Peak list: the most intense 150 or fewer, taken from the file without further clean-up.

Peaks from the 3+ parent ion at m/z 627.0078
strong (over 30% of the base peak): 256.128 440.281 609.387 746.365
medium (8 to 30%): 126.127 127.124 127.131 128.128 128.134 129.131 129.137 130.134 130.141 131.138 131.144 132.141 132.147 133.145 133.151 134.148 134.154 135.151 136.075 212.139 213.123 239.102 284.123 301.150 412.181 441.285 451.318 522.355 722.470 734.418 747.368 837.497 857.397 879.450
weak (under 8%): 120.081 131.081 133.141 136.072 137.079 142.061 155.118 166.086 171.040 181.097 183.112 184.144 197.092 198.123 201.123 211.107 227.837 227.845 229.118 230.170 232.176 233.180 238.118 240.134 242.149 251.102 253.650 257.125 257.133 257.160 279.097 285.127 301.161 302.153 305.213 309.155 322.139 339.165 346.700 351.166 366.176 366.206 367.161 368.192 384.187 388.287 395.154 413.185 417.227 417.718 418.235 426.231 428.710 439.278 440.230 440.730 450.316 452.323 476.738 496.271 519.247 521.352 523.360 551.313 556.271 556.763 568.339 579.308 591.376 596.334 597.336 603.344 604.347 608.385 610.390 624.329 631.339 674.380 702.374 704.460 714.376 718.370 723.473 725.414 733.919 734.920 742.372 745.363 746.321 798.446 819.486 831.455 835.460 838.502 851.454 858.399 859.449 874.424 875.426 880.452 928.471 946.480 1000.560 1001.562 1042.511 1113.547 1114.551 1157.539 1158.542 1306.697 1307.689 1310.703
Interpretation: [TMTpro]-NNASTSYDVTAK[TMTpro] (confidence 90%)
Modified residues: a TMTpro tag on the N-terminus and a TMTpro tag on K12 | Calculated mass: 1877.9980 Da | Share of listed intensity explained: 43% | Bond coverage: 5 of 11 | From protein: Ribosomal protein uL3-like (RPL3L, Q92901) | Neutral mass: 1878.002 Da
Peak assignments:
- 129.137: reporter
- 451.318: y1
- 131.138: reporter
- 128.134: reporter
- 522.355: y2
- 132.147: reporter
- 126.127: reporter
- 136.075: Y immonium
- 130.141: reporter
- 133.145: reporter
- 127.131: reporter
- 722.470: y4
- 130.134: reporter
- 131.144: reporter
- 134.148: reporter
- 135.151: reporter
- 837.497: y5
- 132.141: reporter
- 133.151: reporter
- 129.131: reporter
- 134.154: reporter
- 128.128: reporter
- 879.450: b6
- 127.124: reporter
- 1157.539: b8
- 1000.560: y6
- 305.213: whole tag
- 838.502: y5 M+1
- 452.323: y1 M+1
- 723.473: y4 M+1
- 523.360: y2 M+1
- 880.452: b6 M+1
- 819.486: y5-H2O
- 851.454: a6
- 1158.542: b8 M+1
- 1001.562: y6 M+1
- 137.079: Y immonium M+1
- 1042.511: b7
- 704.460: y4-H2O
- 133.141: reporter

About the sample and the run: The specimen is from Homo sapiens. Sample conditions: method: TMTpro 18-plex, Orbitrap HCD MS2. The digesting enzyme was trypsin. Spectra were acquired by HCD fragmentation.